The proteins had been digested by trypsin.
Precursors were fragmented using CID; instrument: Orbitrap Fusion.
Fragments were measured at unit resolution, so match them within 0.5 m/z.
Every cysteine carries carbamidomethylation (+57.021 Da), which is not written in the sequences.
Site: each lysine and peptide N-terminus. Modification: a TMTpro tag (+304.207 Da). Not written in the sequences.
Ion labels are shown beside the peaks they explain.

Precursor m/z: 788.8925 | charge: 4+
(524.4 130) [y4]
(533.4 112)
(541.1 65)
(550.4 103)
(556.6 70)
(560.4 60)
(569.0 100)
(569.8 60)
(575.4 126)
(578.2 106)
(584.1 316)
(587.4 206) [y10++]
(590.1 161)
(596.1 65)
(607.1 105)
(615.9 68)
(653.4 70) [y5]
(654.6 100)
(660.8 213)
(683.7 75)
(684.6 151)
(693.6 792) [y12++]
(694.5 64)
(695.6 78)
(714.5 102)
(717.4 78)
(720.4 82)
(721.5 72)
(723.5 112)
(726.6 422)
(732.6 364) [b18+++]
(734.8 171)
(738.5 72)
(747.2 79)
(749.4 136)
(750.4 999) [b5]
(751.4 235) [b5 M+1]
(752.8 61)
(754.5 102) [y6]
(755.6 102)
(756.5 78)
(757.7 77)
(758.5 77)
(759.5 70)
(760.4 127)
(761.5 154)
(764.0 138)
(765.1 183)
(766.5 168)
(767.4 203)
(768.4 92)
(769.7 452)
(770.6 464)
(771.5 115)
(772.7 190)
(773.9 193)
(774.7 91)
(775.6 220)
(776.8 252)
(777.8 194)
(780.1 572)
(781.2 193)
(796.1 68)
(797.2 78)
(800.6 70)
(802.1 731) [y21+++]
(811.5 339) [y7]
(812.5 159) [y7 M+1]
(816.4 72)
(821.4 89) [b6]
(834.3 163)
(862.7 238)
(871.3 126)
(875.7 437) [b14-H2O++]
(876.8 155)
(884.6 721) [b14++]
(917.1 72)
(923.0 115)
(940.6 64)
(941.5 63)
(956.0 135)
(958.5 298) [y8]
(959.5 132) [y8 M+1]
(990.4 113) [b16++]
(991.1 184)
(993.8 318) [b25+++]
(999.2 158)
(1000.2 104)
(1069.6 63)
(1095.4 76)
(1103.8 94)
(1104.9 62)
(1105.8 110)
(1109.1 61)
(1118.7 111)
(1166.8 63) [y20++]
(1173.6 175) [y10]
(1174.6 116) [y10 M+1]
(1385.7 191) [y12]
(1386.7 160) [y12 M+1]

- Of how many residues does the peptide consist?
  26 amino acid residues.

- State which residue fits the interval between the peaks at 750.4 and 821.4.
  The gap is 71.0, which matches alanine (A), residue mass 71.0.

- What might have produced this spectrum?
  GSSVDAPPRPCHTTPDSQFGTEHVLR, secure

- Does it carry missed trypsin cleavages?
  None present.

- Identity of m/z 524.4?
  You are looking at y4 at m/z 524.4, which corresponds to the last 4 residues (HVLR), charge 1+.

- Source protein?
  Extended synaptotagmin-1 (ESYT1, Q9BSJ8), residues 625 to 650.